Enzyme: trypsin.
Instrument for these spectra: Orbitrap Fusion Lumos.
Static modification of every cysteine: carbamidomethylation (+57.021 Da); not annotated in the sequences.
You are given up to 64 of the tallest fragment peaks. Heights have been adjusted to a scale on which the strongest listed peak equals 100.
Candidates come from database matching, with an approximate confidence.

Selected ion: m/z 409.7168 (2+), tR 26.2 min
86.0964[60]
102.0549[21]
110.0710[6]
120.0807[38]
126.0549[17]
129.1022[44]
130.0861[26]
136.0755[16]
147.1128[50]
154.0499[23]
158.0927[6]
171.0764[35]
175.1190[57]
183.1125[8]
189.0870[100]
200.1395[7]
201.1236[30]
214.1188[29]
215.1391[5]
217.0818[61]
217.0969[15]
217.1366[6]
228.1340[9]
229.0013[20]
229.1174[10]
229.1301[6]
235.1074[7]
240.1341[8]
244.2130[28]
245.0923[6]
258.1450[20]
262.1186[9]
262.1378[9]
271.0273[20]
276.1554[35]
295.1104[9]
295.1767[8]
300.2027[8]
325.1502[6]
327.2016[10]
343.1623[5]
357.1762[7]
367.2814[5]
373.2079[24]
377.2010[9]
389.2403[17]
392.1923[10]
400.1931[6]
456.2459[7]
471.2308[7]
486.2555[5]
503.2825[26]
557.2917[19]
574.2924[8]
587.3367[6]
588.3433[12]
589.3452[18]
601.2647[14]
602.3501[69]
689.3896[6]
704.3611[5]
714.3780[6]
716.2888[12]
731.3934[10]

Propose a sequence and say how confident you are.
#1 SEVNIEK | 0.99

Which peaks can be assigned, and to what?
86.0964 -> immonium L/I, 102.0549 -> immonium E, 129.1022 -> y1-H2O, 130.0861 -> y1-NH3, 147.1128 -> y1, 189.0870 -> a2, 200.1395 -> int. NI-CO, 201.1236 -> int. EV-CO, 214.1188 -> int. VN, 217.0818 -> b2, 228.1340 -> int. NI, 229.1174 -> int. EV, 258.1450 -> y2-H2O, 276.1554 -> y2, 325.1502 -> int. EVN-H2O, 327.2016 -> int. VNI, 343.1623 -> int. EVN, 357.1762 -> int. NIE, 389.2403 -> y3, 456.2459 -> int. EVNI, 486.2555 -> y4-NH3, 503.2825 -> y4, 602.3501 -> y5, 731.3934 -> y6

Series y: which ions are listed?
y1, y2, y3, y4, y5 and y6.

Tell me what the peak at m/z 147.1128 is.
For m/z 147.1128, the assignment is y1: the last residue (K), charge 1+.

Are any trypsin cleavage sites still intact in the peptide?
No missed sites.

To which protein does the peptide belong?
40S ribosomal protein S17, putative (EHI_037130, C4M7N8), residues 89 to 95.